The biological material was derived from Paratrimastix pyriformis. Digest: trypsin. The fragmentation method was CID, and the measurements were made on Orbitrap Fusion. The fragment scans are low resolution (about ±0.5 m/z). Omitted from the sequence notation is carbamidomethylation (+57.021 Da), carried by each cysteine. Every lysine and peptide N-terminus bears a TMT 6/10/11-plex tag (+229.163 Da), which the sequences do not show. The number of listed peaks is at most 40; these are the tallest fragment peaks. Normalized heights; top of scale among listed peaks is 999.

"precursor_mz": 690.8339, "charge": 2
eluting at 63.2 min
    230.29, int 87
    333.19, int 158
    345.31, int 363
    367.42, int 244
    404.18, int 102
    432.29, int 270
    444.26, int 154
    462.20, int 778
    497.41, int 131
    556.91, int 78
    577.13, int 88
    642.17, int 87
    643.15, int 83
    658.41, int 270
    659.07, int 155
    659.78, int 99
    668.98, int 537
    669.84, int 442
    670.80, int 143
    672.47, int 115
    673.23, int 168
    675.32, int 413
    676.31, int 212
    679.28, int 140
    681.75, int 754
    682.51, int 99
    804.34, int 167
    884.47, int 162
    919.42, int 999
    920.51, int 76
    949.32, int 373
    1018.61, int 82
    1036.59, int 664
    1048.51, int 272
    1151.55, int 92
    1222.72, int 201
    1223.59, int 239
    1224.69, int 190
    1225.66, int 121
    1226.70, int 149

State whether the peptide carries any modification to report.
No.

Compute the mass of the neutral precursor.
1379.653 Da, the result of (m/z minus 1.00728) times 2.

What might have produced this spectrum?
DSPFQDETGR
P(correct): 99%

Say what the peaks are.
- 333.19: y3
- 345.31: b1
- 404.18: a2
- 432.29: b2
- 444.26: y4-H2O
- 462.20: y4
- 577.13: y5
- 658.41: b4-H2O
- 681.75: parent-H2O++
- 804.34: b5
- 919.42: b6
- 920.51: b6 13C
- 949.32: y8
- 1036.59: y9
- 1048.51: b7